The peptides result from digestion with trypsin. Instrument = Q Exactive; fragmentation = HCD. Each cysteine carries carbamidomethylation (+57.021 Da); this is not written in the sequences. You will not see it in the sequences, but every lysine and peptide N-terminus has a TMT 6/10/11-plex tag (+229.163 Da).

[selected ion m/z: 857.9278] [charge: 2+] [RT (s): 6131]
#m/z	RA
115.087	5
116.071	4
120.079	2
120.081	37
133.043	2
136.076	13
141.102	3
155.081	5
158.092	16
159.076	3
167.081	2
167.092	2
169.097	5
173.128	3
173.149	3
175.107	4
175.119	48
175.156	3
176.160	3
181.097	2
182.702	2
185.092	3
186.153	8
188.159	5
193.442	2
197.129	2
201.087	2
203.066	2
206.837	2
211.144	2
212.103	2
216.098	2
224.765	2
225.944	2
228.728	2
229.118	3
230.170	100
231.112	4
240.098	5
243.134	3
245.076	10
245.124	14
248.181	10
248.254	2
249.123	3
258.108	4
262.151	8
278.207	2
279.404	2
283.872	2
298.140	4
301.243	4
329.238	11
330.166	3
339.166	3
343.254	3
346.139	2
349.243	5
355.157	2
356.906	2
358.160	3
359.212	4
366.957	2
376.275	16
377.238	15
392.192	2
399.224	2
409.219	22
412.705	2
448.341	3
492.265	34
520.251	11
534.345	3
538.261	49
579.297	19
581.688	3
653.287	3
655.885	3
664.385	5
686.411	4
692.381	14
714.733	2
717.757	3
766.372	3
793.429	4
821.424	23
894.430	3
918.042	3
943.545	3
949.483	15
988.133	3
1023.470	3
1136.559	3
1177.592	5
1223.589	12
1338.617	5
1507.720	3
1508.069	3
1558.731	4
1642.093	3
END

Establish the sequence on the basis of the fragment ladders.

Precursor m/z 857.9278, charge 2+, neutral mass 1713.841 Da.

y series from the C-terminal end, starting value H2O + H+ (19.018):
y1 175.119: +156.101 = R
y2 262.151: +87.032 = S
y3 409.219: +147.068 = F
y4 538.261: +129.042 = E
y5 653.287: +115.026 = D
y6 766.372: +113.085 = L/I
y7 894.430: +128.058 = Q
y8 1023.470: +129.040 = E
y9 1136.559: +113.089 = L/I
y10 1223.589: +87.030 = S
y11 1338.617: +115.028 = D
From the end of the y ladder to the whole peptide (MH+): 376.23 = F with the terminal +229.16

b series, read from the N-terminus, starting from a proton (1.007):
b1 377.238: +376.231 = F with the terminal +229.16
b2 492.265: +115.027 = D
b3 579.297: +87.032 = S
b4 692.381: +113.084 = L/I
b5 821.424: +129.043 = E
b6 949.483: +128.059 = Q
b8 1177.592: +228.109 = possibly D + L/I, or E + V, or M + P

Peptide matched to the spectrum: FDSLEQLDEFSR, computed mass 1713.841 Da. Note that the steps do not separate L from I.

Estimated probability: 99%
Marked peaks: immonium F 120.08; y1-NH3+ 158.09; y1+ 175.12; int DS 203.07; int LD 229.12; intact tag 230.17; int EQ-H2O 240.10; int LE 243.13; int DE 245.08; y2-NH3+ 245.12; int EQ 258.11; y2+ 262.15; int SLE 330.17; a1+ 349.24; int LDE 358.16; b1+ 377.24; y3-NH3+ 392.19; y3+ 409.22; b2+ 492.27; y4-H2O+ 520.25; y4+ 538.26; b3+ 579.30; y5+ 653.29; a4+ 664.39; b4+ 692.38; y6+ 766.37; a5+ 793.43; b5+ 821.42; y7+ 894.43; b6+ 949.48; y8+ 1023.47; y9+ 1136.56; b8+ 1177.59; y10+ 1223.59; y11+ 1338.62